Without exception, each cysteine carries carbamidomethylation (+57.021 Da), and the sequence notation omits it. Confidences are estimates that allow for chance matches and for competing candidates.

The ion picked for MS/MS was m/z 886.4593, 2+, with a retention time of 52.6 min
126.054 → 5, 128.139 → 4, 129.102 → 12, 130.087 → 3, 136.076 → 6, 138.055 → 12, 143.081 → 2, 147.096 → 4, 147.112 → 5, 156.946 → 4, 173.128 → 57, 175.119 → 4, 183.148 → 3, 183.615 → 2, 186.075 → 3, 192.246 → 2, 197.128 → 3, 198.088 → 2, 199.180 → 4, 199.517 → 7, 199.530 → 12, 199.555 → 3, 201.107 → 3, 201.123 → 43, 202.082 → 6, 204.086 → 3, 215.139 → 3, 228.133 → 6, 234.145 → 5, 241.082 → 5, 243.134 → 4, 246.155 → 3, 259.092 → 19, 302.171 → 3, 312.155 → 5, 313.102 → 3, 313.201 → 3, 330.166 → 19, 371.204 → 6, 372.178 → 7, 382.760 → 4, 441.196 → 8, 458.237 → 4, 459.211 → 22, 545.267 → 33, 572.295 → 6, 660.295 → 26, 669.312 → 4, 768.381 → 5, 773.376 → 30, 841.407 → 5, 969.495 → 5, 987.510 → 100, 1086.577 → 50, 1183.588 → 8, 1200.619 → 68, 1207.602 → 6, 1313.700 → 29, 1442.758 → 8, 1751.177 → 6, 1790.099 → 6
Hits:
1. SLEELNVTLLDSSHSK, almost certain
Elemental formula: C75H126N20O29
Theoretical neutral mass: 1770.9000 Da
Error: +2.3 ppm
Matched intensity: 83%
Bond coverage: 13 of 15
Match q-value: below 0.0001
Taxon: Schistosoma mansoni
Observed mass: 1770.904 Da
Residues whose order the peaks leave open: S1-L2, T8-L9
Peak annotations:
126.054 → 5 ?, 128.139 → 4 ?, 129.102 → 12 y1-H2O+, 130.087 → 3 y1-NH3+, 136.076 → 6 ?, 138.055 → 12 ?, 143.081 → 2 ?, 147.096 → 4 ?, 147.112 → 5 y1+, 156.946 → 4 ?, 173.128 → 57 a2+, 175.119 → 4 ?, 183.148 → 3 ?, 183.615 → 2 ?, 186.075 → 3 ?, 192.246 → 2 ?, 197.128 → 3 internal TL-H2O, 198.088 → 2 ?, 199.180 → 4 ?, 199.517 → 7 ?, 199.530 → 12 ?, 199.555 → 3 ?, 201.107 → 3 ?, 201.123 → 43 b2+, 202.082 → 6 ?, 204.086 → 3 ?, 215.139 → 3 internal TL, 228.133 → 6 internal LN, 234.145 → 5 y2+, 241.082 → 5 internal EE-H2O, 243.134 → 4 internal LE, 246.155 → 3 ?, 259.092 → 19 internal EE, 302.171 → 3 a3+, 312.155 → 5 b3-H2O+, 313.102 → 3 ?, 313.201 → 3 ?, 330.166 → 19 b3+, 371.204 → 6 y3+, 372.178 → 7 internal LEE, 382.760 → 4 ?, 441.196 → 8 b4-H2O+, 458.237 → 4 y4+, 459.211 → 22 b4+, 545.267 → 33 y5+, 572.295 → 6 b5+, 660.295 → 26 y6+, 669.312 → 4 b6-NH3+, 768.381 → 5 b7-NH3+, 773.376 → 30 y7+, 841.407 → 5 ?, 969.495 → 5 y9-H2O+, 987.510 → 100 y9+, 1086.577 → 50 y10+, 1183.588 → 8 y11-NH3+, 1200.619 → 68 y11+, 1207.602 → 6 ?, 1313.700 → 29 y12+, 1442.758 → 8 y13+, 1751.177 → 6 ?, 1790.099 → 6 ?

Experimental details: The sample originates from Schistosoma mansoni. Recorded for this sample: material: esophageal fragment; time: adult, 45 days after mouse infection. The protein sample was treated with trypsin for digestion.